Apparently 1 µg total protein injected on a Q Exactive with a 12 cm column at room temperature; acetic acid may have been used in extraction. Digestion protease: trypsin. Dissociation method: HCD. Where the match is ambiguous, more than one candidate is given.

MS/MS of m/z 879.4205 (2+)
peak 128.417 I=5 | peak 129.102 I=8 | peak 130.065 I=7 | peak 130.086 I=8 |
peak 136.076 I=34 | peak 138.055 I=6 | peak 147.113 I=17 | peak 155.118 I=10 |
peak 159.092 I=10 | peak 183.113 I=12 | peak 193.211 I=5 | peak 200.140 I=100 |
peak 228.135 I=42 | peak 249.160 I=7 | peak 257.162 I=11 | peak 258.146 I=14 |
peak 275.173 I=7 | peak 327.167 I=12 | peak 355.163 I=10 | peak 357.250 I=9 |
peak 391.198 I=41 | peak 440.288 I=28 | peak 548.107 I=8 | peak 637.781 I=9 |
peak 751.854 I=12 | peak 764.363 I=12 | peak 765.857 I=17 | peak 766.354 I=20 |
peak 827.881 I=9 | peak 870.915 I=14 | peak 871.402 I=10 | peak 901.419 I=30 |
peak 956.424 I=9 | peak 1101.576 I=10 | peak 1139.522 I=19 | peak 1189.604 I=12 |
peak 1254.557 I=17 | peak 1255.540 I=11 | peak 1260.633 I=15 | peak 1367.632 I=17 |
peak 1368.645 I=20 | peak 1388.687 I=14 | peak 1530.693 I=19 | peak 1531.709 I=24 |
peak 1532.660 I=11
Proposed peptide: NIYLDTHHESSWQK
ID confidence: firm, 99%
Modifications: none
Explained intensity: 67%
Precursor neutral mass: 1756.826 Da
Residues the ladder does not order: N1-I2, T6-H7, E9-W12
What each peak is:
peak 128.417 I=5 <unassigned> | peak 129.102 I=8 <y1-H2O> | peak 130.065 I=7 <unassigned> | peak 130.086 I=8 <y1-NH3> |
peak 136.076 I=34 <immonium Y> | peak 138.055 I=6 <unassigned> | peak 147.113 I=17 <y1> | peak 155.118 I=10 <unassigned> |
peak 159.092 I=10 <immonium W> | peak 183.113 I=12 <unassigned> | peak 193.211 I=5 <unassigned> | peak 200.140 I=100 <a2> |
peak 228.135 I=42 <b2> | peak 249.160 I=7 <unassigned> | peak 257.162 I=11 <y2-H2O> | peak 258.146 I=14 <y2-NH3> |
peak 275.173 I=7 <y2> | peak 327.167 I=12 <unassigned> | peak 355.163 I=10 <unassigned> | peak 357.250 I=9 <unassigned> |
peak 391.198 I=41 <b3> | peak 440.288 I=28 <unassigned> | peak 548.107 I=8 <unassigned> | peak 637.781 I=9 <unassigned> |
peak 751.854 I=12 <unassigned> | peak 764.363 I=12 <y6> | peak 765.857 I=17 <y12^2+> | peak 766.354 I=20 <y12^2+ M+1> |
peak 827.881 I=9 <unassigned> | peak 870.915 I=14 <parent-NH3^2+> | peak 871.402 I=10 <unassigned> | peak 901.419 I=30 <y7> |
peak 956.424 I=9 <unassigned> | peak 1101.576 I=10 <unassigned> | peak 1139.522 I=19 <y9> | peak 1189.604 I=12 <unassigned> |
peak 1254.557 I=17 <y10> | peak 1255.540 I=11 <unassigned> | peak 1260.633 I=15 <unassigned> | peak 1367.632 I=17 <y11> |
peak 1368.645 I=20 <y11 M+1> | peak 1388.687 I=14 <unassigned> | peak 1530.693 I=19 <y12> | peak 1531.709 I=24 <y12 M+1> |
peak 1532.660 I=11 <unassigned>